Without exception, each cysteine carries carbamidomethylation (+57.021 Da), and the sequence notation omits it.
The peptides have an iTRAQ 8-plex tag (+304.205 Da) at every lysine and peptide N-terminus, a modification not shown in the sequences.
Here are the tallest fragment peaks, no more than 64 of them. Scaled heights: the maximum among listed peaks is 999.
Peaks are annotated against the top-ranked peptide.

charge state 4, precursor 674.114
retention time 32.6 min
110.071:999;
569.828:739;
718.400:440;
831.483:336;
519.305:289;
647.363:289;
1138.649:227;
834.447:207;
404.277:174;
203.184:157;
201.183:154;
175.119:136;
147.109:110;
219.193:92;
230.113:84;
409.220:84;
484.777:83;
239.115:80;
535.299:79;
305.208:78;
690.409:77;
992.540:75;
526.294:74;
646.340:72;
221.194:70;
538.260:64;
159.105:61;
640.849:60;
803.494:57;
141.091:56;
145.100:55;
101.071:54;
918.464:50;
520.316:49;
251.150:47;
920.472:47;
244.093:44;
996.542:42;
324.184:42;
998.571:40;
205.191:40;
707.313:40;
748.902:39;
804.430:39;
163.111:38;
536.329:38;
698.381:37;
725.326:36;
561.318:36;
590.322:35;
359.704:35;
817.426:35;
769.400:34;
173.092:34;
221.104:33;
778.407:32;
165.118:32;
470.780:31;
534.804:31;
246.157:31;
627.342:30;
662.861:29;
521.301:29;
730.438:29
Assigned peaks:
175.119	y1+
246.157	y2+
409.220	y3+
538.260	y4+
521.301	y6++
1138.649	y7+
569.828	y7++
627.342	y8++
662.861	y9++
698.381	y10++
748.902	y11++
404.277	b1+
519.305	b2+
647.363	b3+
718.400	b4+
831.483	b5+
484.777	b6++
535.299	b7++
778.407	b12++
561.318	y7-NH3++
804.430	y12-NH3++
526.294	b7-H2O++
590.322	b8-H2O++
640.849	b9-H2O++
769.400	b12-H2O++
690.409	a4+
803.494	a5+
173.092	internal-TA
221.104	internal-HT-H2O
230.113	internal-TQ
239.115	internal-HT
244.093	internal-DQ
251.150	internal-LH
730.438	internal-PAKE
101.071	Imm-Q
110.071	Imm-H
Interpretation: VDQALHTQTAADPAKEYAR
Chance of being right: 0.99
Chemical formula: C103[13C]14H189N33[15N]2O37
Intensity explained: 73%
Neutral mass: 2692.427 Da
Residues the ladder does not order: A14-K15

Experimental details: Taxon: Capra hircus. The study compares ovarian protein abundance between prepubertal and pubertal goats of an indigenous breed to find proteins linked to puberty onset. Left ovaries from three prepubertal and three pubertal goats were labelled with iTRAQ, pooled and analysed together by LC-MS/MS. Experimental condition: strain: Anhui white goat; material: ovary; itraq mix: prepubertal and pubertal ovaries. Protein digestion was performed with trypsin. Acquisition was done on Q Exactive HF.